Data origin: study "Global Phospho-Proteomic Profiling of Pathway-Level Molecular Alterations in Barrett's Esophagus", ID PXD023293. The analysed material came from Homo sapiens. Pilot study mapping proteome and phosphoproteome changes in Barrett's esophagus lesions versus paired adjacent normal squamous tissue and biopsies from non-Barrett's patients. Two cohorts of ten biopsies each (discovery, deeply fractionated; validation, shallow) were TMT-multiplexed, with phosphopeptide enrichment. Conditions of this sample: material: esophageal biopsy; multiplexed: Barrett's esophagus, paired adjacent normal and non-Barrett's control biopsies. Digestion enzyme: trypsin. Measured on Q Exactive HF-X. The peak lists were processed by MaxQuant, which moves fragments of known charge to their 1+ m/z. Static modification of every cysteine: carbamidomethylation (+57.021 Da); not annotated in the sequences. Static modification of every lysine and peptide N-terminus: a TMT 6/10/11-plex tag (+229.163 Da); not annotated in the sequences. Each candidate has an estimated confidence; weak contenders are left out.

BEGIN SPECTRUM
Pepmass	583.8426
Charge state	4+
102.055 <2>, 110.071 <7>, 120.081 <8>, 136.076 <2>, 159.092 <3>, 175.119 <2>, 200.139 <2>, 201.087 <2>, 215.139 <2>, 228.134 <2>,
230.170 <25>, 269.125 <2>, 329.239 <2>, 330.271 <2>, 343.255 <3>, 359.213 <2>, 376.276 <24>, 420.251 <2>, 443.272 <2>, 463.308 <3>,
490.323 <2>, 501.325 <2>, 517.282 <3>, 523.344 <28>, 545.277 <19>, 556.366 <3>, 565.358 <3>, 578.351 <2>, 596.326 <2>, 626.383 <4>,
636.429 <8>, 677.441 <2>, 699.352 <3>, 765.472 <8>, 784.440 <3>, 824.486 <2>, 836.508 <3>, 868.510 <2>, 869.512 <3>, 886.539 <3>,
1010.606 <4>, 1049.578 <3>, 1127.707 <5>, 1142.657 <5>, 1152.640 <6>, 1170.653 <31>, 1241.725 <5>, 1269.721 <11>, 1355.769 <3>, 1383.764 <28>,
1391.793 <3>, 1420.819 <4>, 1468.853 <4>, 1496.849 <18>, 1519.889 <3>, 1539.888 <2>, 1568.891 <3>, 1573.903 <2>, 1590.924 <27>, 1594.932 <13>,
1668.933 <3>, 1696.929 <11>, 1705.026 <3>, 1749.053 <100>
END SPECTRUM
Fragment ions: 376.276 is y1 +K, 523.344 is y2 +F, 636.429 is y3 +L, 765.472 is y4 +E, 836.508 is y5 +A, 359.213 is b1 +E, 545.277 is b3 +GE, 699.352 is b5 +PG, 1170.653 is b7 +NK, 1269.721 is b8 +V, 1383.764 is b9 +N, 1496.849 is b10 +L, 784.440 is b11^2+ +A, 1696.929 is b12 +E, 1152.640 is b7-H2O, 517.282 is a3, 1142.657 is a7, 1241.725 is a8, 1355.769 is a9, 1468.853 is a10, 1668.933 is a12, 200.139 is internal NL-CO, 201.087 is internal AE, 228.134 is internal NL, 269.125 is internal PGN, 626.383 is internal PGNK, 102.055 is immonium E, 120.081 is immonium F, 230.170 is intact tag
First choice: EGEPGNKVNLAELFK
Confidence: 99%
Modifications: only the fixed ones
Elemental formula: C97[13C]12H177N22[15N]3O30
Calculated mass: 2331.3407 Da
Precursor mass error: +0.3 ppm
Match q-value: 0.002
Protein's organism: Homo sapiens
Neutral mass: 2331.341 Da
Peptide ends: one end was not made by the enzyme
Order not fixed by the main ion series: G2-E3, P4-G5, N6-K7